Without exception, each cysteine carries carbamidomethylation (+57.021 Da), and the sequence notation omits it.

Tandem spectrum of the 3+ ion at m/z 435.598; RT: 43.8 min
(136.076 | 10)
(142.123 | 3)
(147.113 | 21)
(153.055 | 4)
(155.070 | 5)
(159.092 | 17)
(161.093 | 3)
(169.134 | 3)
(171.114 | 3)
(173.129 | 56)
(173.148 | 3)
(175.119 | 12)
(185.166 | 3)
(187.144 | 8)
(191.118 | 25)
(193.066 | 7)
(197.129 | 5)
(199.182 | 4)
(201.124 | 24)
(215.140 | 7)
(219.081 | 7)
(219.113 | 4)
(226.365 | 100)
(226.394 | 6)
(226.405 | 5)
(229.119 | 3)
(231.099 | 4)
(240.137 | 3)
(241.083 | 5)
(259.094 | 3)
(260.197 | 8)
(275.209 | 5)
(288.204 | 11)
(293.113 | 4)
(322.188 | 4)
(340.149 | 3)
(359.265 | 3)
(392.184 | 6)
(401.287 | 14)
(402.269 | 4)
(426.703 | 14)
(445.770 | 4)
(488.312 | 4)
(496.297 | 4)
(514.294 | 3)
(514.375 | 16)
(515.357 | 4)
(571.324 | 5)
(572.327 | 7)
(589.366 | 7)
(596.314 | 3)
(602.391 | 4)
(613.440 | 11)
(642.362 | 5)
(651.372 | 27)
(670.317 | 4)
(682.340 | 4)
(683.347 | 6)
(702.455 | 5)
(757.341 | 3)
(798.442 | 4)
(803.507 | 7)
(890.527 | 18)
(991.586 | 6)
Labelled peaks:
147.113 y1+
173.129 a2+
201.124 b2+
275.209 y2+
445.770 y8++
496.297 y9++
571.324 b11-NH3++
589.366 y5+
702.455 y6+
803.507 y7+
890.527 y8+
991.586 y9+
First choice: SLLTSTINSIKK, 99%
Mods: none; Chemical formula: C57H105N15O19; Calculated monoisotopic mass: 1303.7711 Da; Matched intensity: 27%; Organism: Homo sapiens

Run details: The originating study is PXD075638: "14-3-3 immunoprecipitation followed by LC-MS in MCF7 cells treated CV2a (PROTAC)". In terms of species, the sample is from Homo sapiens. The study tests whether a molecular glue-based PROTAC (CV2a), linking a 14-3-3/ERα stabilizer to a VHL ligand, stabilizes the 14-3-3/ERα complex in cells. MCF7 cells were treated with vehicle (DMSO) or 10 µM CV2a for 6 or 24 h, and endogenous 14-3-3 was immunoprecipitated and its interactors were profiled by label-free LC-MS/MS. Recorded for this sample: strain: MCF7; material: cells; extract: pan-14-3-3 immunoprecipitation. Protease used: trypsin. Instrument = Orbitrap Exploris 480; fragmentation = HCD.